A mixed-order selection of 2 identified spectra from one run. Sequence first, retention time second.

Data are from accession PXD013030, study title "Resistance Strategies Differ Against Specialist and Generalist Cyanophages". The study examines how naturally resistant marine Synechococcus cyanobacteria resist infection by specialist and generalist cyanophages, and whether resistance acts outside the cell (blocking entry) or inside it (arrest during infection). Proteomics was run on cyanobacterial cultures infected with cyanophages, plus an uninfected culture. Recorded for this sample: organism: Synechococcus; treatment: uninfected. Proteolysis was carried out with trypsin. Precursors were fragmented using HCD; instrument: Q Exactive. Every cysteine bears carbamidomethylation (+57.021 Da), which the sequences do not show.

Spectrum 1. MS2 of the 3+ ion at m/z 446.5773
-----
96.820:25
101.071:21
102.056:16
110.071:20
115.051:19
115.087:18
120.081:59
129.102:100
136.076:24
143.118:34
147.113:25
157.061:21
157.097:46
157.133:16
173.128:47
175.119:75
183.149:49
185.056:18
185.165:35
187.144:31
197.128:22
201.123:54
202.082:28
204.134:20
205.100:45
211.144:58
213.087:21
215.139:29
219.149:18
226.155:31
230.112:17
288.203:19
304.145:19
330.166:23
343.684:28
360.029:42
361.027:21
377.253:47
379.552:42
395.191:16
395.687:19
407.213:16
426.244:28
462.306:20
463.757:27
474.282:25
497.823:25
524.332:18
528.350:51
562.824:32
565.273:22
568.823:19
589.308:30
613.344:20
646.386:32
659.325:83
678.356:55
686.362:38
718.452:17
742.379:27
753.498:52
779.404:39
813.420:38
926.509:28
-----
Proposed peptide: SNPLLAETSHLR - 0.99
Peak assignments:
175.119  y1
379.552  y10 3+
813.420  y7
926.509  y8
202.082  b2
742.379  y6
463.757  y8 2+
613.344  y5
110.071  imm H
288.203  y2
568.823  y10 2+
185.056  b2-NH3
102.056  imm E
407.213  y7 2+
395.191  b4-NH3
RT (min): 123.4

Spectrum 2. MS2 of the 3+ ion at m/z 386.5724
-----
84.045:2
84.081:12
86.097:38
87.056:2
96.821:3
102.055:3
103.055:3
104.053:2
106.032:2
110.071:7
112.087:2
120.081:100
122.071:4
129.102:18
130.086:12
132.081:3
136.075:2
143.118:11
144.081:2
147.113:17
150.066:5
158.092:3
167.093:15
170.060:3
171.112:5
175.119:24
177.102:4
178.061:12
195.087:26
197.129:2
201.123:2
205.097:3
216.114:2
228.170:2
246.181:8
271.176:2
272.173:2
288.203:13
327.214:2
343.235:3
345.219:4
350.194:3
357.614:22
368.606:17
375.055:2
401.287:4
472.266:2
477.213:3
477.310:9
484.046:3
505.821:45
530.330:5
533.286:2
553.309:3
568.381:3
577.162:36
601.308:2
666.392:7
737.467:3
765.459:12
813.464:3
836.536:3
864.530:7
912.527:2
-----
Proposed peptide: FGIRPELVVK - 0.98
Peak assignments:
120.081  imm F
505.821  y9 2+
86.097  imm L/I
129.102  y1-H2O
147.113  y1
84.081  imm K-NH3
130.086  y1-NH3
143.118  int(GI-CO)
477.310  y8 2+
246.181  y2
171.112  int(GI)
177.102  a2
205.097  b2
102.055  imm E
813.464  b7
84.045  imm E-H2O
912.527  b8
112.087  imm R-NH3
228.170  y2-H2O
327.214  int(GIR)
RT (min): 128.6